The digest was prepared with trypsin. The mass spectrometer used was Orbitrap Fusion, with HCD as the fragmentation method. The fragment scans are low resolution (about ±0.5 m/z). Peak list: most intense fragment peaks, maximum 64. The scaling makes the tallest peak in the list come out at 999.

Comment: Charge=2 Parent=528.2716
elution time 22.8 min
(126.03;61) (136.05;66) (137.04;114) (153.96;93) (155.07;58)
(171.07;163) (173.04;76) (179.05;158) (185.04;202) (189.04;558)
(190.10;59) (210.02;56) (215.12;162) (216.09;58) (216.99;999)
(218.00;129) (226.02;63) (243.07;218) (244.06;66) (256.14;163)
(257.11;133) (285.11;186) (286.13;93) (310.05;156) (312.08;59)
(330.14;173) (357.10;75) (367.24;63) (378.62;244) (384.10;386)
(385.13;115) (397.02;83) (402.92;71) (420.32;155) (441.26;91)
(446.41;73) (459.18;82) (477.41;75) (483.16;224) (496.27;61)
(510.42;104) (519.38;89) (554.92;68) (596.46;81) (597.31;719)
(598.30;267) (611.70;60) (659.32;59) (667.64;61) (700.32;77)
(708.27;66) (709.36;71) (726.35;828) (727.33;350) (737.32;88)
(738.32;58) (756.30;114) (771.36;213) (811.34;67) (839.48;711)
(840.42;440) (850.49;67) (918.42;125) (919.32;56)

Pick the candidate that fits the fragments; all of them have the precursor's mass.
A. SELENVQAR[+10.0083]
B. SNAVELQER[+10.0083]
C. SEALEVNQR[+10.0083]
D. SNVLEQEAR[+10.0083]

Which one? A, SELENVQAR[+10.0083]. Ion matches (b and y): 11 for A, 2 for B, 5 for C and 5 for D.

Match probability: 99%
Fragment ions: y1 185.04, a2 189.04, b2 216.99, y2 256.14, b3-18 312.08, b3 330.14, y3-17 367.24, y3 384.10, y3+i 385.13, y7^2 420.32, b4-18 441.26, b4 459.18, y4 483.16, p-18^2 519.38, y5 597.31, y5+i 598.30, y6-18 708.27, y6-17 709.36, y6 726.35, y6+i 727.33, y7 839.48, y7+i 840.42